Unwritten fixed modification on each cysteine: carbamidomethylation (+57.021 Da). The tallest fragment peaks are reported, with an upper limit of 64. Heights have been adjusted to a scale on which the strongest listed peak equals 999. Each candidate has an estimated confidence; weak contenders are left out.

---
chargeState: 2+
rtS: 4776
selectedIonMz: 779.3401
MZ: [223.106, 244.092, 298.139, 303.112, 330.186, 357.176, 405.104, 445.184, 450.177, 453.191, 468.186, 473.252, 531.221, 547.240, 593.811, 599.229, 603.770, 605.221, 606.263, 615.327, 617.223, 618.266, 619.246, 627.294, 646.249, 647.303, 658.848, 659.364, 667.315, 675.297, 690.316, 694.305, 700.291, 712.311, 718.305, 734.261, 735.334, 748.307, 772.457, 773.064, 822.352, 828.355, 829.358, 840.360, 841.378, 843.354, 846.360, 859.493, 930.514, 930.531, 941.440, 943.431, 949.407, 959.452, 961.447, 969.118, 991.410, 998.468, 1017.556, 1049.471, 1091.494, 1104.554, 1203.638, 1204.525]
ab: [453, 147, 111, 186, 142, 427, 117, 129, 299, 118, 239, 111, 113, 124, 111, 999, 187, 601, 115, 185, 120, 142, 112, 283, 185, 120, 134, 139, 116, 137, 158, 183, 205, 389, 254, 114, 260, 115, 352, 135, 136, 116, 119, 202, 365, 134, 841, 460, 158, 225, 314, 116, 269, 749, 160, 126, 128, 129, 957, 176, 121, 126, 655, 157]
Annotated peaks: 223.106 = y2 +GF | 468.186 = y5 +GGM | 599.229 = y6 +M | 712.311 = y7 +I | 840.360 = y8 +Q | 445.184 = b4 | 605.221 = b5 +C | 718.305 = b6 +I | 846.360 = b7 +Q | 959.452 = b8 +I | 1204.525 = b11 +MGG | 298.139 = b3-H2O | 700.291 = b6-H2O | 828.355 = b7-H2O | 941.440 = b8-H2O | 303.112 = internal GGMG | 405.104 = internal DEC | 531.221 = internal ECIQ | 829.358 = b7-H2O M+1
Best candidate: VTDECIQIMGGMGF
Match confidence: 0.99
Molecular formula: C65H104N16O22S3; Theoretical neutral mass: 1556.6673 Da; Share of listed intensity explained: 41%; Backbone bonds with an ion: 8 of 13; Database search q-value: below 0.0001; Taxon: Homo sapiens; Observed mass: 1556.666 Da; Order not shown by the fragments: V1-E4, G13-F14

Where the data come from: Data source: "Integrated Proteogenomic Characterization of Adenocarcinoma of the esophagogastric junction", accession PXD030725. Origin (species): Homo sapiens. Recorded for this sample: material: esophagogastric junction tissue. The peptides come from proteins digested with trypsin. Acquisition was done on autoflex.